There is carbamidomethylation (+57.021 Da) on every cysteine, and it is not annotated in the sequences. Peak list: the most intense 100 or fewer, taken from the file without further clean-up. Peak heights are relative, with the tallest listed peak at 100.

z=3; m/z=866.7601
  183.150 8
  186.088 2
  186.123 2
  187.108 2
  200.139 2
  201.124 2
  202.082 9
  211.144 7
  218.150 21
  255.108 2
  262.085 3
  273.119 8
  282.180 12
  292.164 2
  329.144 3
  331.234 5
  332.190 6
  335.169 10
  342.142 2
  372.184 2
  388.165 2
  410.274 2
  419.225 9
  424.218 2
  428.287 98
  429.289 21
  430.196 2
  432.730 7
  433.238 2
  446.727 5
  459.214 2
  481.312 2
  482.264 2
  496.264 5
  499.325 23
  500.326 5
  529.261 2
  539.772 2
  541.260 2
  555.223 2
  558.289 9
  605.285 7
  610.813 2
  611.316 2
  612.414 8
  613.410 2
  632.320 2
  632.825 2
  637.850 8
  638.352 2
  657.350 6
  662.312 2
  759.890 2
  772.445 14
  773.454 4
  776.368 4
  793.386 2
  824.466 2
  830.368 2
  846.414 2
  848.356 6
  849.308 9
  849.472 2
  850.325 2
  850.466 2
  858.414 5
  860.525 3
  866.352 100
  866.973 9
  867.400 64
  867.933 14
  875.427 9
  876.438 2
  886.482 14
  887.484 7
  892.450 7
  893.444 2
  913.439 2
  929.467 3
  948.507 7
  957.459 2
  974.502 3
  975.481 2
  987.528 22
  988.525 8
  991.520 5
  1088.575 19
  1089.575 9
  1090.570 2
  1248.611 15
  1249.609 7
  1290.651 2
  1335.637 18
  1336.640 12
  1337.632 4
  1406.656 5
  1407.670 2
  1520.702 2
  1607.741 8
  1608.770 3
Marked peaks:
183.150  PL-CO internal
186.088  NA internal
187.108  VS internal
200.139  y2-H2O
201.124  y2-NH3
202.082  SN internal
211.144  PL internal
218.150  y2
255.108  SNA-H2O internal
262.085  CT internal
273.119  SNA internal
282.180  LAP internal
329.144  DNV internal
331.234  y3
335.169  b2
372.184  VSNA internal
388.165  NCL internal
410.274  y4-H2O
428.287  y4
429.289  y4 iso1
430.196  TDNV internal
446.727  b7(2+)
496.264  b8(2+)
499.325  y5
500.326  y5 iso1
539.772  b9(2+)
612.414  y6
632.320  b11(2+)
632.825  b11(2+) iso1
662.312  b5-NH3
772.445  y7
773.454  y7 iso1
776.368  b6-NH3
793.386  b6
875.427  b7-NH3
876.438  b7-NH3 iso1
886.482  y8
887.484  y8 iso1
892.450  b7
974.502  b8-NH3
987.528  y9
988.525  y9 iso1
991.520  b8
1088.575  y10
1089.575  y10 iso1
1090.570  y10 iso2
1248.611  y11
1249.609  y11 iso1
1335.637  y12
1336.640  y12 iso1
1337.632  y12 iso2
1406.656  y13
1407.670  y13 iso1
1520.702  y14
1607.741  y15
ID: YK[Carbamyl]KTDNVVSNASCTTNCLAPLAK
Certainty: more likely than not, 70%
Other candidates: YKK[Carbamyl]TDNVVSNASCTTNCLAPLAK - less likely, 20%
These differ only in where the modification sits.
Protein: Glyceraldehyde-3-phosphate dehydrogenase (DPMN_123012, A0A9D4GTI0)
Position in protein: 140-162
Species: Dreissena polymorpha

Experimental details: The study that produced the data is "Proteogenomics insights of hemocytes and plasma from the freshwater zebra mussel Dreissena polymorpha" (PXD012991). The specimen is from Dreissena polymorpha. The digestion used trypsin. Spectra from Q Exactive.